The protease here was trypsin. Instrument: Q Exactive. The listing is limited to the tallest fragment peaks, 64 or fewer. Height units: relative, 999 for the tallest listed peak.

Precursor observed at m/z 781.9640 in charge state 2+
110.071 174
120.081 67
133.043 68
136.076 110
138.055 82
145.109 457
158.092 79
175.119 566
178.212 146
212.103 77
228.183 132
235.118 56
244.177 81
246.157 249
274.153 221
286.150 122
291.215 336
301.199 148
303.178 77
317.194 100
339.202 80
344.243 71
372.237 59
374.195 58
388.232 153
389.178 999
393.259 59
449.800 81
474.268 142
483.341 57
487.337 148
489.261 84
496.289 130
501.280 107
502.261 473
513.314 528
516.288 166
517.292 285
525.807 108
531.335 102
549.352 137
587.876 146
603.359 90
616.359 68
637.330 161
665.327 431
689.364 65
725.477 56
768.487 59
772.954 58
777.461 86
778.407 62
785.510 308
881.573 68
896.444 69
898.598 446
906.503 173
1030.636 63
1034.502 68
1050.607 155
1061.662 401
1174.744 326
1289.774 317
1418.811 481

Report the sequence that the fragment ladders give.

The precursor, m/z 781.9640 with charge state 2+, has neutral mass 1561.913 Da.

y series | from C-terminus | start H2O + H+ (19.018):
y1 175.119: +156.101 = R
y2 303.178: +128.059 = Q
y4 513.314: +210.136 = possibly L/I + P (order not shown)
y5 785.510: +272.196 = K(+144.10)
y6 898.598: +113.088 = L/I
y7 1061.662: +163.064 = Y
y8 1174.744: +113.082 = L/I
y9 1289.774: +115.030 = D
Last y ion to whole peptide (MH+): 273.15 = E with the terminal +144.10

The b series is read from the N-terminus and starts from a proton (1.007):
b1 274.153: +273.146 = E with the terminal +144.10
b2 389.178: +115.025 = D
b3 502.261: +113.083 = L/I
b4 665.327: +163.066 = Y
b5 778.407: +113.080 = L/I
b6 1050.607: +272.200 = K(+144.10)

From these steps alone: (+144.10)-EDLYLK(+144.10)[210.136]QR. Leu and Ile weigh the same, so both are written L.

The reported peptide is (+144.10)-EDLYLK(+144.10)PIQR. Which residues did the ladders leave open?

210.136 = PI (calculated 210.137)
Total: 1561.907 Da calculated, 1561.913 Da from the precursor.

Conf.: 0.99
Interpreted peaks: 175.119 -> y1+ +R | 303.178 -> y2+ +Q | 513.314 -> y4+ +PI | 785.510 -> y5+ +K(+144.10) | 393.259 -> y5++ | 898.598 -> y6+ +L | 449.800 -> y6++ | 1061.662 -> y7+ +Y | 531.335 -> y7++ | 1174.744 -> y8+ +L | 587.876 -> y8++ | 1289.774 -> y9+ +D | 274.153 -> b1+ +(+144.10)-E | 389.178 -> b2+ +D | 502.261 -> b3+ +L | 665.327 -> b4+ +Y | 778.407 -> b5+ +L | 1050.607 -> b6+ +K(+144.10) | 525.807 -> b6++ | 158.092 -> y1-NH3+ | 286.150 -> y2-NH3+ | 496.289 -> y4-NH3+ | 768.487 -> y5-NH3+ | 881.573 -> y6-NH3+ | 517.292 -> b6-NH3++ | 246.157 -> a1+ | 474.268 -> a3+ | 637.330 -> a4+ | 772.954 -> prec-H2O++ | 339.202 -> int. PIQ | 483.341 -> int. LK(+144.10)P | 549.352 -> int. YLK(+144.10) | 136.076 -> Imm-Y | 145.109 -> whole tag